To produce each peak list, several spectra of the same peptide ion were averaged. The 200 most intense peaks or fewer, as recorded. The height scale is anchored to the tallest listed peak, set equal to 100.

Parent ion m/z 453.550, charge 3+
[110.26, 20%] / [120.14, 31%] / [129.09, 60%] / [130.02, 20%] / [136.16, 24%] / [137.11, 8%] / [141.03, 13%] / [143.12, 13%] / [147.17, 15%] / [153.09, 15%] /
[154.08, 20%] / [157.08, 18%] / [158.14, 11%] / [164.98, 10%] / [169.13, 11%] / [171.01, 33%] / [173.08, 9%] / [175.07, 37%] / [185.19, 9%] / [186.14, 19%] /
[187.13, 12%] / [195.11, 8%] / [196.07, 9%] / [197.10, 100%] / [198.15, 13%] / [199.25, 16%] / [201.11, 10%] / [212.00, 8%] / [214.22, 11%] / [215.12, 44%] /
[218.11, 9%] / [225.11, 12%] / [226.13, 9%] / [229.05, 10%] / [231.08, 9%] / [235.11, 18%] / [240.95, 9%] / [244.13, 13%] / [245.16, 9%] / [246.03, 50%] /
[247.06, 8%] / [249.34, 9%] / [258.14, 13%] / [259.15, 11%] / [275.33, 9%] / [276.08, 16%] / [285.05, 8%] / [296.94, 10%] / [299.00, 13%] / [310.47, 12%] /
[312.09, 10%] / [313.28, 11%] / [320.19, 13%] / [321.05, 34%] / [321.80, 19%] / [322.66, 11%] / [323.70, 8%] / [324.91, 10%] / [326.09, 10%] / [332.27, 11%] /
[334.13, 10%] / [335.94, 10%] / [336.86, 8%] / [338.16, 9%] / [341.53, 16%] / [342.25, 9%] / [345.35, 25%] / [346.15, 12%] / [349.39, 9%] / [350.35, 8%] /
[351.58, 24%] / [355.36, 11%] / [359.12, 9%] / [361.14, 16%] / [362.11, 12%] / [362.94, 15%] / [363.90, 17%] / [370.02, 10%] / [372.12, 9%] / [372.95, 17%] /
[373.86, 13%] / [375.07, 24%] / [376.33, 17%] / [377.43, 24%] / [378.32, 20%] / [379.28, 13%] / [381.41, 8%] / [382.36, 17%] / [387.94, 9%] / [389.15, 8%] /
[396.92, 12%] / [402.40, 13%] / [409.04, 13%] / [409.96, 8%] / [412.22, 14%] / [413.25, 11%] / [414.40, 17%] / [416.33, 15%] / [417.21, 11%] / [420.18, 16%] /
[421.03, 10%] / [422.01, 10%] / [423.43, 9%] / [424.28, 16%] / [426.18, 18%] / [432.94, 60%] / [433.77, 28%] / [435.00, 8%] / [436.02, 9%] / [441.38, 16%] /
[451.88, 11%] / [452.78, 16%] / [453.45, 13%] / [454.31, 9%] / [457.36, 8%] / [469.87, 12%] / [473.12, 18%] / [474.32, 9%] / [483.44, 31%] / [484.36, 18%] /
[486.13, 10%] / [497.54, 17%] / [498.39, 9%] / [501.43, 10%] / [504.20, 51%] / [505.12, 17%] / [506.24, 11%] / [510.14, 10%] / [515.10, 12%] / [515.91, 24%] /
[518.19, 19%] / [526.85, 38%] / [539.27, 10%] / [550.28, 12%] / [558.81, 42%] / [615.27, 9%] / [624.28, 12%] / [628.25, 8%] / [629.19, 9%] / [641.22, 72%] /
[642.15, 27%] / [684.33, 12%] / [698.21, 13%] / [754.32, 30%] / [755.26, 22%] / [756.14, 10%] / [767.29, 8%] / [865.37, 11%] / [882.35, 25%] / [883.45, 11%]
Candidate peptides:
* ELSM[+15.9949]QIHEEAR [99%]
Calculated mass: 1357.6296 Da
Cleavages seen: 9 of 10
Fragment matches:
| m/z | ion |
|---|---|
| 175.07 | y1 |
| 215.12 | a2 |
| 246.03 | y2 |
| 321.05 | y5^2 |
| 375.07 | y3 |
| 504.20 | y4 |
| 505.12 | y4 isotope |
| 558.81 | y9^2 |
| 615.27 | y10^2 |
| 641.22 | y5 |
| 642.15 | y5 isotope |
| 754.32 | y6 |
| 882.35 | y7 |
| 883.45 | y7 isotope |

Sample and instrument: Sample organism: Zea mays. The peptide ions were fragmented by HCD. Low-resolution MS/MS; allow 0.5 m/z on fragment masses.